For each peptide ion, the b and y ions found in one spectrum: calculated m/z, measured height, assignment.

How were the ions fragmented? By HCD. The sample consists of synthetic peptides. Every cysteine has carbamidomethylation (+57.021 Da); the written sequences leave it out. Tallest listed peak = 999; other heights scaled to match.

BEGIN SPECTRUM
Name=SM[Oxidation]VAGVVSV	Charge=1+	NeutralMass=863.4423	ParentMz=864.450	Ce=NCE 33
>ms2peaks
mz:205.118 | relInt:80 | annotation:y2
mz:235.075 | relInt:999 | annotation:b2
mz:304.187 | relInt:60 | annotation:y3
mz:334.143 | relInt:969 | annotation:b3
mz:405.180 | relInt:240 | annotation:b4
mz:462.202 | relInt:549 | annotation:b5
mz:561.270 | relInt:470 | annotation:b6
mz:660.339 | relInt:60 | annotation:b7
END SPECTRUM

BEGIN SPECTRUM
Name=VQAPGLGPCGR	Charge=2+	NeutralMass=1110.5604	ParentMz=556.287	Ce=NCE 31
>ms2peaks
mz:228.134 | relInt:569 | annotation:b2
mz:232.140 | relInt:20 | annotation:y2
mz:299.171 | relInt:240 | annotation:b3
mz:407.205 | relInt:420 | annotation:y8++
mz:442.724 | relInt:170 | annotation:y9++
mz:489.224 | relInt:60 | annotation:y4
mz:546.245 | relInt:200 | annotation:y5
mz:566.330 | relInt:10 | annotation:b6
mz:659.329 | relInt:50 | annotation:y6
mz:716.351 | relInt:130 | annotation:y7
mz:813.404 | relInt:999 | annotation:y8
mz:884.441 | relInt:549 | annotation:y9
END SPECTRUM

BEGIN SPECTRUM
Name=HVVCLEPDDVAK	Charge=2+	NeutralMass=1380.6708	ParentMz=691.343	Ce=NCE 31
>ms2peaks
mz:147.113 | relInt:180 | annotation:y1
mz:218.150 | relInt:240 | annotation:y2
mz:237.135 | relInt:999 | annotation:b2
mz:317.218 | relInt:100 | annotation:y3
mz:336.203 | relInt:250 | annotation:b3
mz:432.245 | relInt:160 | annotation:y4
mz:496.234 | relInt:110 | annotation:b4
mz:523.745 | relInt:20 | annotation:y9++
mz:547.272 | relInt:20 | annotation:y5
mz:609.318 | relInt:120 | annotation:b5
mz:644.325 | relInt:689 | annotation:y6
mz:738.360 | relInt:360 | annotation:b6
mz:773.368 | relInt:140 | annotation:y7
mz:886.452 | relInt:160 | annotation:y8
mz:950.440 | relInt:40 | annotation:b8
mz:1046.482 | relInt:380 | annotation:y9
mz:1065.467 | relInt:240 | annotation:b9
mz:1145.551 | relInt:849 | annotation:y10
mz:1164.535 | relInt:90 | annotation:b10
mz:1235.573 | relInt:90 | annotation:b11
mz:1244.619 | relInt:160 | annotation:y11
END SPECTRUM

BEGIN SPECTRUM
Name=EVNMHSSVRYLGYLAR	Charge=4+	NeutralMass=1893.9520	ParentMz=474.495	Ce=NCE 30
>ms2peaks
mz:175.119 | relInt:190 | annotation:y1
mz:180.124 | relInt:50 | annotation:y3++
mz:229.118 | relInt:70 | annotation:b2
mz:246.156 | relInt:480 | annotation:y2
mz:343.161 | relInt:20 | annotation:b3
mz:359.240 | relInt:470 | annotation:y3
mz:474.593 | relInt:679 | annotation:y12+++
mz:506.290 | relInt:40 | annotation:y8++
mz:518.273 | relInt:190 | annotation:y13+++
mz:550.608 | relInt:240 | annotation:b14+++
mz:555.825 | relInt:20 | annotation:y9++
mz:556.288 | relInt:529 | annotation:y14+++
mz:579.325 | relInt:170 | annotation:y5
mz:589.310 | relInt:100 | annotation:y15+++
mz:599.341 | relInt:210 | annotation:y10++
mz:642.857 | relInt:999 | annotation:y11++
mz:711.386 | relInt:569 | annotation:y12++
mz:776.906 | relInt:60 | annotation:y13++
END SPECTRUM

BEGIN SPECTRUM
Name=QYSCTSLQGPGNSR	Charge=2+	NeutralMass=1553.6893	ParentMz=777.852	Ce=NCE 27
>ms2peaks
mz:175.119 | relInt:27 | annotation:y1
mz:262.151 | relInt:96 | annotation:y2
mz:292.129 | relInt:205 | annotation:b2
mz:376.194 | relInt:27 | annotation:y3
mz:379.161 | relInt:123 | annotation:b3
mz:433.215 | relInt:27 | annotation:y4
mz:530.268 | relInt:315 | annotation:y5
mz:539.192 | relInt:14 | annotation:b4
mz:587.290 | relInt:999 | annotation:y6
mz:588.775 | relInt:27 | annotation:y11++
mz:632.291 | relInt:41 | annotation:y12++
mz:640.240 | relInt:27 | annotation:b5
mz:713.823 | relInt:27 | annotation:y13++
mz:715.348 | relInt:520 | annotation:y7
mz:828.432 | relInt:205 | annotation:y8
mz:840.356 | relInt:41 | annotation:b7
mz:915.464 | relInt:342 | annotation:y9
mz:968.414 | relInt:55 | annotation:b8
mz:1016.512 | relInt:246 | annotation:y10
mz:1025.436 | relInt:27 | annotation:b9
mz:1176.543 | relInt:150 | annotation:y11
mz:1263.575 | relInt:479 | annotation:y12
mz:1426.638 | relInt:27 | annotation:y13
END SPECTRUM

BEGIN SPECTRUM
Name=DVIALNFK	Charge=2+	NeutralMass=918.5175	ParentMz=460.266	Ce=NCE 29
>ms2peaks
mz:147.113 | relInt:80 | annotation:y1
mz:215.103 | relInt:410 | annotation:b2
mz:294.181 | relInt:160 | annotation:y2
mz:328.187 | relInt:50 | annotation:b3
mz:353.218 | relInt:60 | annotation:y6++
mz:408.224 | relInt:180 | annotation:y3
mz:521.308 | relInt:290 | annotation:y4
mz:592.345 | relInt:769 | annotation:y5
mz:705.429 | relInt:999 | annotation:y6
END SPECTRUM

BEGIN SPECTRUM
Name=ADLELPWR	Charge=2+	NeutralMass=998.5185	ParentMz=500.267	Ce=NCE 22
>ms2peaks
mz:175.119 | relInt:30 | annotation:y1
mz:187.071 | relInt:160 | annotation:b2
mz:286.171 | relInt:20 | annotation:y4++
mz:300.155 | relInt:220 | annotation:b3
mz:361.198 | relInt:20 | annotation:y2
mz:407.235 | relInt:370 | annotation:y6++
mz:429.198 | relInt:300 | annotation:b4
mz:458.251 | relInt:999 | annotation:y3
mz:464.748 | relInt:30 | annotation:y7++
mz:542.282 | relInt:210 | annotation:b5
mz:571.335 | relInt:749 | annotation:y4
mz:700.378 | relInt:619 | annotation:y5
mz:813.462 | relInt:260 | annotation:y6
mz:928.489 | relInt:50 | annotation:y7
END SPECTRUM

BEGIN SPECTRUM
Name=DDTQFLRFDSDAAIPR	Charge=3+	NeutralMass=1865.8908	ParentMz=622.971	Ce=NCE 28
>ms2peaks
mz:175.119 | relInt:300 | annotation:y1
mz:231.061 | relInt:425 | annotation:b2
mz:264.169 | relInt:50 | annotation:y5++
mz:272.172 | relInt:400 | annotation:y2
mz:332.109 | relInt:150 | annotation:b3
mz:365.198 | relInt:50 | annotation:y7++
mz:385.256 | relInt:275 | annotation:y3
mz:456.293 | relInt:524 | annotation:y4
mz:460.167 | relInt:100 | annotation:b4
mz:527.330 | relInt:475 | annotation:y5
mz:574.296 | relInt:475 | annotation:y10++
mz:630.838 | relInt:575 | annotation:y11++
mz:642.357 | relInt:200 | annotation:y6
mz:704.373 | relInt:999 | annotation:y12++
mz:729.389 | relInt:375 | annotation:y7
mz:768.402 | relInt:425 | annotation:y13++
mz:818.926 | relInt:200 | annotation:y14++
mz:876.421 | relInt:150 | annotation:b7
mz:991.484 | relInt:100 | annotation:y9
END SPECTRUM

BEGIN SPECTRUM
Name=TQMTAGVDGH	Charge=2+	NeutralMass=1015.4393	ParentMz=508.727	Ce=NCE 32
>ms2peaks
mz:156.077 | relInt:360 | annotation:y1
mz:213.098 | relInt:260 | annotation:y2
mz:230.114 | relInt:999 | annotation:b2
mz:328.125 | relInt:370 | annotation:y3
mz:361.154 | relInt:100 | annotation:b3
mz:484.215 | relInt:400 | annotation:y5
mz:555.252 | relInt:320 | annotation:y6
mz:656.300 | relInt:519 | annotation:y7
mz:787.340 | relInt:639 | annotation:y8
END SPECTRUM

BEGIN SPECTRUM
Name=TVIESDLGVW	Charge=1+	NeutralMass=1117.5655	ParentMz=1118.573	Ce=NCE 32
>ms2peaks
mz:201.123 | relInt:999 | annotation:b2
mz:205.097 | relInt:180 | annotation:y1
mz:314.207 | relInt:420 | annotation:b3
mz:443.250 | relInt:310 | annotation:b4
mz:530.282 | relInt:140 | annotation:b5
mz:645.309 | relInt:430 | annotation:b6
mz:815.415 | relInt:150 | annotation:b8
mz:914.483 | relInt:130 | annotation:b9
END SPECTRUM

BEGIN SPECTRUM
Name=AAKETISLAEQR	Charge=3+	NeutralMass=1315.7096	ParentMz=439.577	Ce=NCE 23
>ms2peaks
mz:143.081 | relInt:26 | annotation:b2
mz:175.119 | relInt:26 | annotation:y1
mz:252.132 | relInt:118 | annotation:y4++
mz:303.178 | relInt:158 | annotation:y2
mz:308.674 | relInt:105 | annotation:y5++
mz:351.195 | relInt:92 | annotation:b7++
mz:352.190 | relInt:131 | annotation:y6++
mz:400.219 | relInt:26 | annotation:b4
mz:407.737 | relInt:39 | annotation:b8++
mz:432.220 | relInt:381 | annotation:y3
mz:443.256 | relInt:13 | annotation:b9++
mz:501.267 | relInt:197 | annotation:b5
mz:503.257 | relInt:999 | annotation:y4
mz:587.825 | relInt:53 | annotation:y10++
mz:614.351 | relInt:171 | annotation:b6
mz:616.341 | relInt:250 | annotation:y5
mz:623.344 | relInt:13 | annotation:y11++
mz:701.383 | relInt:250 | annotation:b7
mz:703.373 | relInt:329 | annotation:y6
mz:814.467 | relInt:66 | annotation:b8
END SPECTRUM

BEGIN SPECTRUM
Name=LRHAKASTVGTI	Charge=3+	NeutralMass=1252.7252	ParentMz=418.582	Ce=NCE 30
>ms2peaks
mz:132.102 | relInt:999 | annotation:y1
mz:233.150 | relInt:320 | annotation:y2
mz:270.192 | relInt:240 | annotation:b2
mz:303.695 | relInt:200 | annotation:b5++
mz:339.214 | relInt:110 | annotation:b6++
mz:382.730 | relInt:100 | annotation:b7++
mz:407.251 | relInt:180 | annotation:b3
mz:424.248 | relInt:170 | annotation:y9++
mz:433.254 | relInt:370 | annotation:b8++
mz:478.288 | relInt:360 | annotation:b4
mz:482.788 | relInt:380 | annotation:b9++
mz:511.299 | relInt:290 | annotation:b10++
mz:561.823 | relInt:160 | annotation:b11++
mz:606.383 | relInt:130 | annotation:b5
mz:764.453 | relInt:90 | annotation:b7
END SPECTRUM

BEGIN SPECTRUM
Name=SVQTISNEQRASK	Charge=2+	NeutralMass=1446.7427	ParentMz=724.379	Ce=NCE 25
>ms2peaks
mz:147.113 | relInt:90 | annotation:y1
mz:187.108 | relInt:160 | annotation:b2
mz:234.145 | relInt:110 | annotation:y2
mz:305.182 | relInt:70 | annotation:y3
mz:315.166 | relInt:210 | annotation:b3
mz:416.214 | relInt:320 | annotation:b4
mz:461.283 | relInt:70 | annotation:y4
mz:516.775 | relInt:30 | annotation:y9++
mz:529.298 | relInt:70 | annotation:b5
mz:567.299 | relInt:120 | annotation:y10++
mz:589.342 | relInt:150 | annotation:y5
mz:607.810 | relInt:50 | annotation:b11++
mz:616.330 | relInt:40 | annotation:b6
mz:631.328 | relInt:929 | annotation:y11++
mz:651.326 | relInt:50 | annotation:b12++
mz:680.863 | relInt:60 | annotation:y12++
mz:718.384 | relInt:90 | annotation:y6
mz:730.373 | relInt:50 | annotation:b7
mz:832.427 | relInt:210 | annotation:y7
mz:859.416 | relInt:30 | annotation:b8
mz:919.459 | relInt:999 | annotation:y8
mz:1032.543 | relInt:270 | annotation:y9
mz:1133.591 | relInt:320 | annotation:y10
mz:1143.575 | relInt:80 | annotation:b10
mz:1214.612 | relInt:80 | annotation:b11
mz:1261.650 | relInt:110 | annotation:y11
mz:1301.644 | relInt:120 | annotation:b12
END SPECTRUM

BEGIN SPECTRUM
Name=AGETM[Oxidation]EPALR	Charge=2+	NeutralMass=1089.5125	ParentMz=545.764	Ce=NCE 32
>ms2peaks
mz:129.066 | relInt:160 | annotation:b2
mz:175.119 | relInt:170 | annotation:y1
mz:258.108 | relInt:120 | annotation:b3
mz:288.203 | relInt:50 | annotation:y2
mz:359.156 | relInt:60 | annotation:b4
mz:359.240 | relInt:60 | annotation:y3
mz:366.689 | relInt:60 | annotation:y6++
mz:417.213 | relInt:260 | annotation:y7++
mz:456.293 | relInt:999 | annotation:y4
mz:506.192 | relInt:30 | annotation:b5
mz:510.245 | relInt:20 | annotation:y9++
mz:585.336 | relInt:549 | annotation:y5
mz:635.234 | relInt:30 | annotation:b6
mz:732.371 | relInt:390 | annotation:y6
mz:833.419 | relInt:350 | annotation:y7
mz:962.461 | relInt:50 | annotation:y8
mz:1019.483 | relInt:50 | annotation:y9
END SPECTRUM